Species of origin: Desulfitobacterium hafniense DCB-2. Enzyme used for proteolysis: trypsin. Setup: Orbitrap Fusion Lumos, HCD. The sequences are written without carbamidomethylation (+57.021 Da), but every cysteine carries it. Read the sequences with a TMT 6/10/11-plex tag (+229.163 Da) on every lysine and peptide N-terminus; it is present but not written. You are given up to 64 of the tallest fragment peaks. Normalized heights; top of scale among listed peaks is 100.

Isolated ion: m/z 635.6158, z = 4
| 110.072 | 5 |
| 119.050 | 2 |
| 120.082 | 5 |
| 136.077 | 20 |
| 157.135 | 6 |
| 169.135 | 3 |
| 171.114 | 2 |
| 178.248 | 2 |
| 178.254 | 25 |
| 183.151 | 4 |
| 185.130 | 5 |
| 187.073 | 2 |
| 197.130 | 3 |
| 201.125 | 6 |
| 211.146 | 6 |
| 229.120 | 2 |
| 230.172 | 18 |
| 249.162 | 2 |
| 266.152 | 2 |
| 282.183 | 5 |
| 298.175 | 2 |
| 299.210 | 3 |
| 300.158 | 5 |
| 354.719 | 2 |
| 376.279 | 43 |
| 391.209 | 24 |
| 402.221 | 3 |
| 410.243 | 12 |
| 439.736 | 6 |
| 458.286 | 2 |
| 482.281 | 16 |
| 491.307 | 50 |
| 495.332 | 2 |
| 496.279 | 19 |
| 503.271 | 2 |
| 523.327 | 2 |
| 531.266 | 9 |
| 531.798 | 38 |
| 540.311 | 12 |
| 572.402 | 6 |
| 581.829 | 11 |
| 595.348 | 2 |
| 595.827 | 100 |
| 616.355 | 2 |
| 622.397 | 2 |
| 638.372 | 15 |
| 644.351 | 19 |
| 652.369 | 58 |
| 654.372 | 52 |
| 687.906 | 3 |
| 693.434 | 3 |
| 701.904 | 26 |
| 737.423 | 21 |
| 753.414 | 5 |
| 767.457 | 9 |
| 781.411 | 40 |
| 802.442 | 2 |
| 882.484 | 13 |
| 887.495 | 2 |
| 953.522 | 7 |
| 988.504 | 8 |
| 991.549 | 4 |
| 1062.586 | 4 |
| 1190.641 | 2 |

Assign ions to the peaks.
{"y1": 376.279, "y2": 491.307, "y3": 654.372, "y4": 767.457, "y5": 882.484, "y6": 953.522, "b2": 402.221, "b3": 531.266, "b4": 644.351, "b5": 781.411, "b5^2": 391.209, "b6^2": 439.736, "b7": 991.549, "b7^2": 496.279, "b8": 1062.586, "b8^2": 531.798, "b9": 1190.641, "b9^2": 595.827, "b10^2": 652.369, "b11^2": 701.904, "b12^2": 737.423, "a3": 503.271, "a4": 616.355, "a5": 753.414, "LA-CO internal": 157.135, "VA internal": 171.114, "PL-CO internal": 183.151, "LA internal": 185.130, "AD internal": 187.073, "DL-CO internal": 201.125, "PL internal": 211.146, "DL internal": 229.120, "PLA internal": 282.183, "IAD internal": 300.158, "PLAQ internal": 410.243, "PLAQI internal": 523.327, "PLAQIV internal": 622.397, "imm. H": 110.072, "imm. Y": 136.077, "intact tag": 230.172}

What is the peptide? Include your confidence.
GDEIHPLAQIVAIADLYDK
Match confidence: 99%

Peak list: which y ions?
y1, y2, y3, y4, y5 and y6.

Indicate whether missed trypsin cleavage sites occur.
Zero missed sites.

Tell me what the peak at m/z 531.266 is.
Peak m/z 531.266 -> b3: the first 3 residues (GDE), charge 1+.